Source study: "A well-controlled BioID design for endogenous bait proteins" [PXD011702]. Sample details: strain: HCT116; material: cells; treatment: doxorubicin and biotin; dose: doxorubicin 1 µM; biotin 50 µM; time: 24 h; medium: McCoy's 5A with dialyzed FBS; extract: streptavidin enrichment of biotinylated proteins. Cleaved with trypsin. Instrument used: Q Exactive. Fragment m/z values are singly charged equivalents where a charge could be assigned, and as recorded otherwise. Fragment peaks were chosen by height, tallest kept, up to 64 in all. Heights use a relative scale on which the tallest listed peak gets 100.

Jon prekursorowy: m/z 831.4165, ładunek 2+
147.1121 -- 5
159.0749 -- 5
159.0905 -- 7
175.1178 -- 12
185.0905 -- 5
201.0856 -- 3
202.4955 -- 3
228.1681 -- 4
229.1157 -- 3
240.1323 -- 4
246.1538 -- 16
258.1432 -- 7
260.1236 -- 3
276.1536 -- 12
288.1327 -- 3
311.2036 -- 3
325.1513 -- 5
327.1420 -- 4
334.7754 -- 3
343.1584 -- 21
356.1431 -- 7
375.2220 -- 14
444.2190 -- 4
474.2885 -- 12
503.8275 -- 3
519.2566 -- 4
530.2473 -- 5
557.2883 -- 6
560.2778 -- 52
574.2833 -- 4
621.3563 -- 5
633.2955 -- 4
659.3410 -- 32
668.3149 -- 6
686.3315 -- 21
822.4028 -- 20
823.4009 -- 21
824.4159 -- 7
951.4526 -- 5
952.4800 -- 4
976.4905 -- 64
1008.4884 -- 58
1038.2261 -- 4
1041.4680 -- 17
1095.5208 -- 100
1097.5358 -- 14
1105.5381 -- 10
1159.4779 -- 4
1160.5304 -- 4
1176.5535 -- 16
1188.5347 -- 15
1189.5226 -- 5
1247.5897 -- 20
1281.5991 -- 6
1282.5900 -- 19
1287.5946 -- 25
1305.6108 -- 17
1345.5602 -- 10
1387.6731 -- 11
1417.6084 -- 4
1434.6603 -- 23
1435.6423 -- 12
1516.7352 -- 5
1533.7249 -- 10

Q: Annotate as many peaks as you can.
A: 147.11 y1, 228.17 b2, 258.14 y2-18, 276.15 y2, 356.14 internal EPE, 375.22 y3, 474.29 y4, 557.29 b5, 621.36 y5, 668.31 b6-18, 686.33 b6, 822.40 prec-18^2+, 976.49 y8, 1041.47 b9, 1105.54 y9, 1188.53 b10, 1287.59 b11, 1305.61 y11, 1434.66 y12, 1533.72 y13

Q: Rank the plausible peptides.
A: KVEEAEPEEFVVEK (prob. 0.99)

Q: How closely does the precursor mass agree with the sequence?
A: m/z calculated: 831.4171. Resulting error: -0.7 ppm.

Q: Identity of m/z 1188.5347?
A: At m/z 1188.5347 the ion is b10, which denotes the first 10 residues (KVEEAEPEEF), charge 1+.